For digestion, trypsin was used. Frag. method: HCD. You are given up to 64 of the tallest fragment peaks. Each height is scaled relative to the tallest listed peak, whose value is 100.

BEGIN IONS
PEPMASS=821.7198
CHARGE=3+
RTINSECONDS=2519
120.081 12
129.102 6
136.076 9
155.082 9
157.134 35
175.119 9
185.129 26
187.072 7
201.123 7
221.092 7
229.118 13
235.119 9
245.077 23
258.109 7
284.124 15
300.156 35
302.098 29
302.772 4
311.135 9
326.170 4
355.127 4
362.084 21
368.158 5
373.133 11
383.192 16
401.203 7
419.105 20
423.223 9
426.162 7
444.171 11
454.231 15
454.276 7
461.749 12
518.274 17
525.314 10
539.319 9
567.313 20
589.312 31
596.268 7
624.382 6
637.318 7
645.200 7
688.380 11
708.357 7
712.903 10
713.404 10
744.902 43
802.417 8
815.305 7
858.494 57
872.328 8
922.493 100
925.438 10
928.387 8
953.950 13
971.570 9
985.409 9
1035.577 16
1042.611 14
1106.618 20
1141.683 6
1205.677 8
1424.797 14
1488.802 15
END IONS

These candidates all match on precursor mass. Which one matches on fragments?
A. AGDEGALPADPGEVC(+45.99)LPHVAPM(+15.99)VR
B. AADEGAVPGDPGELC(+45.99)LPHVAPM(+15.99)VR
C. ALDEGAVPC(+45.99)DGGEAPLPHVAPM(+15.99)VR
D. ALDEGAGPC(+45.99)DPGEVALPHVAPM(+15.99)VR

D = ALDEGAGPC(+45.99)DPGEVALPHVAPM(+15.99)VR. Matching b and y ions: 9 for A, 10 for B, 10 for C and 16 for D.

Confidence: almost certain
Annotation: int GP 155.08, a2 157.13, y1 175.12, b2 185.13, int EG 187.07, int LD-CO 201.12, int LD 229.12, int PH 235.12, int DE 245.08, int EGA 258.11, int PGE 284.12, b3 300.16, int DEG 302.10, int PC(+45.99)D 362.08, int DEGA 373.13, int PGEV 383.19, int GPC(+45.99)D 419.11, int PGEVA 454.23, y4-CH4SO 454.28, y8(2+) 461.75, y4 518.27, y5-CH4SO 525.31, int PGEVAL 567.31, y5 589.31, b7-H2O 596.27, y6-CH4SO 624.38, int PC(+45.99)DPGE 645.20, y6 688.38, y14-CH4SO(2+) 712.90, y14-CH4SO(2+) isotope 713.40, y14(2+) 744.90, y15(2+) 802.42, y8-CH4SO 858.49, y8 922.49, y17(2+) 925.44, y18(2+) 953.95, y9 1035.58, y10-CH4SO 1042.61, y10 1106.62, y11-CH4SO 1141.68, y11 1205.68, y14-CH4SO 1424.80, y14 1488.80